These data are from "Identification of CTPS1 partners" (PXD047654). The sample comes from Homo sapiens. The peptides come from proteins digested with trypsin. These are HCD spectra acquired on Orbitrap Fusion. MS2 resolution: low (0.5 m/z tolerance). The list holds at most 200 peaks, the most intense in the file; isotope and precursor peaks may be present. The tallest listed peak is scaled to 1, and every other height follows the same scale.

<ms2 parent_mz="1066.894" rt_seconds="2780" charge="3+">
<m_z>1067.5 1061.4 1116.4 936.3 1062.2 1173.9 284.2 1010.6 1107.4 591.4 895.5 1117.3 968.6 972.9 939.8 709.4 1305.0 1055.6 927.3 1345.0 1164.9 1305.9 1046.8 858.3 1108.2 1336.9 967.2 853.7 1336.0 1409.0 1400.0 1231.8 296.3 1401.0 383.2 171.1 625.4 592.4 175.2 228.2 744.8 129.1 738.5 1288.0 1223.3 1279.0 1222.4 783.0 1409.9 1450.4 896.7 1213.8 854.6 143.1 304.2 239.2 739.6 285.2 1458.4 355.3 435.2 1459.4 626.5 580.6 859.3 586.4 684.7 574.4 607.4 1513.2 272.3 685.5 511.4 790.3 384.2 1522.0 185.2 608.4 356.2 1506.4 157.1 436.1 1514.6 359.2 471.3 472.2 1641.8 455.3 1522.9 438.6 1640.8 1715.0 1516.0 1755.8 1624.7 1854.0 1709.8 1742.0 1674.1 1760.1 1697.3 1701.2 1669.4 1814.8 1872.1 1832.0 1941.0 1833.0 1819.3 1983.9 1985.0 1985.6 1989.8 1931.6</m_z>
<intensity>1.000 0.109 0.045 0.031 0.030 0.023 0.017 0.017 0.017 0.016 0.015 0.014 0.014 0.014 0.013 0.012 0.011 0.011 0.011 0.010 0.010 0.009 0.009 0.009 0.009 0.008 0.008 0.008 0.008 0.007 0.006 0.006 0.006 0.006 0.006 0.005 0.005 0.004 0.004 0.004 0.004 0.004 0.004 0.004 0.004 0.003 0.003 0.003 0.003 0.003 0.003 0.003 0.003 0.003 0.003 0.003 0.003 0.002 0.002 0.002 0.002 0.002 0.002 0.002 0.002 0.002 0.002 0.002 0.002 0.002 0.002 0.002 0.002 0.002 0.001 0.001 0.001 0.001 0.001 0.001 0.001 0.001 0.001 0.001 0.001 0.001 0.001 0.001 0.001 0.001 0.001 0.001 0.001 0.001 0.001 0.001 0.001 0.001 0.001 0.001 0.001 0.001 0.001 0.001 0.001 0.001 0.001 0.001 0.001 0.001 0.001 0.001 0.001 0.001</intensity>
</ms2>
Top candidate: AVIVKNIDDGTSDRPYSHALVAGIDRYPR
Assignment confidence: 0.99
Molecular formula: C140H224N42O44; Protein's organism: Homo sapiens
Peaks accounted for:
* 1061.4 = p-H2O^3
* 1116.4 = y20^2
* 936.3 = y16^2
* 1173.9 = y21^2
* 284.2 = b3
* 1010.6 = y27^3
* 1107.4 = y20-H2O^2
* 591.4 = y4
* 968.6 = b9
* 972.9 = y26^3
* 939.8 = y25^3
* 1305.0 = b25^2
* 927.3 = y16-H2O^2
* 1345.0 = y24^2
* 1164.9 = y21-H2O^2
* 1046.8 = y9
* 858.3 = y15^2
* 853.7 = b8
* 1409.0 = y25^2
* 1400.0 = y25-H2O^2
* 296.3 = y4^2
* 383.2 = b4
* 171.1 = b2
* 625.4 = b6
* 592.4 = y4 13C
* 175.2 = y1
* 744.8 = y20^3
* 738.5 = b7
* 1288.0 = y23^2
* 1222.4 = y22-H2O^2
* 854.6 = b8 13C
* 143.1 = a2
* 1458.4 = y26^2
* 355.3 = a4
* 626.5 = b6 13C
* 384.2 = b4 13C